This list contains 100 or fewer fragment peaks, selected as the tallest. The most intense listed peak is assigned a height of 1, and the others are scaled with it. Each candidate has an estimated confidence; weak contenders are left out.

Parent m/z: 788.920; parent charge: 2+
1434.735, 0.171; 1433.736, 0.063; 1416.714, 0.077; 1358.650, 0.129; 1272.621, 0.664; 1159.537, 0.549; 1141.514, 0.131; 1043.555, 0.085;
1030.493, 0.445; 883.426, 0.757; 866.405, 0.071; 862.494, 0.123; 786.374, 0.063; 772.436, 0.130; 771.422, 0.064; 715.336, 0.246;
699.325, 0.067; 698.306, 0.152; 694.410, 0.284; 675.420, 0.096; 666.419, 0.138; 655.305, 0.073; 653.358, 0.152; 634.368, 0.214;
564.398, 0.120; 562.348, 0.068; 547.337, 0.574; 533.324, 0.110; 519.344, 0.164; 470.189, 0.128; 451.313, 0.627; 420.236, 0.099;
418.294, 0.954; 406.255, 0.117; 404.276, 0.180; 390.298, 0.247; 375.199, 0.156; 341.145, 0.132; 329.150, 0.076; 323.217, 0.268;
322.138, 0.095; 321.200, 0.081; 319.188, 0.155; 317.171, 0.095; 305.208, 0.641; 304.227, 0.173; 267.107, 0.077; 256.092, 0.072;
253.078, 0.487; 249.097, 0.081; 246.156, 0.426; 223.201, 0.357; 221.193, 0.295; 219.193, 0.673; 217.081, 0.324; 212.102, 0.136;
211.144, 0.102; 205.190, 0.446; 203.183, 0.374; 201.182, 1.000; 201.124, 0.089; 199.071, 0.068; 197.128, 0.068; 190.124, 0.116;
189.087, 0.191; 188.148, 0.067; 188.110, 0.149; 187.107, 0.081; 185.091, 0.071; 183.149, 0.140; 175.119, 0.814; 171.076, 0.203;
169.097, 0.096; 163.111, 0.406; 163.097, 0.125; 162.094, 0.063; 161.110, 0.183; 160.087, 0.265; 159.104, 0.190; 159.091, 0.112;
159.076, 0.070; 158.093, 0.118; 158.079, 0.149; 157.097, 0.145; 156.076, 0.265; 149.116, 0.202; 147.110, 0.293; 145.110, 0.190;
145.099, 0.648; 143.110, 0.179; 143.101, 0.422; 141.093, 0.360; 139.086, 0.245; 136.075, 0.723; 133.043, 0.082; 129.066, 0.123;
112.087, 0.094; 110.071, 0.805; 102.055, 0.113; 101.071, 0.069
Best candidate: [iTRAQ8plex]-IEFPAPNEEAR [99%]
PTMs: an iTRAQ 8-plex tag on the N-terminus; Molecular formula: C63[13C]7H109N18[15N]O22; Theoretical neutral mass: 1575.8200 Da; Share of listed intensity explained: 28%; Bond coverage: 8 of 10; Taxon: Penaeus vannamei; Neutral mass: 1575.825 Da
Fragment assignments: {"b1": 418.294, "y1": 175.119, "y8": 883.426, "b2": 547.337, "y10": 1159.537, "y9": 1030.493, "y2": 246.156, "b3": 694.410, "a1": 390.298, "y6": 715.336, "a2": 519.344, "y3": 375.199, "y6-NH3": 698.306, "int. PNE": 341.145, "int. PNEE": 470.189, "b5": 862.494, "y1-NH3": 158.093, "imm. E": 102.055, "imm. R-NH3": 112.087, "y8-NH3": 866.405, "y7": 786.374}

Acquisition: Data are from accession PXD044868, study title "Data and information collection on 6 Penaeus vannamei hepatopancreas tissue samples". Sample: Penaeus vannamei. Sample conditions: material: hepatopancreas; treatment: white spot syndrome virus infection; time: 12 h post infection. The protein sample was treated with trypsin for digestion. Instrument of acquisition: Q Exactive HF.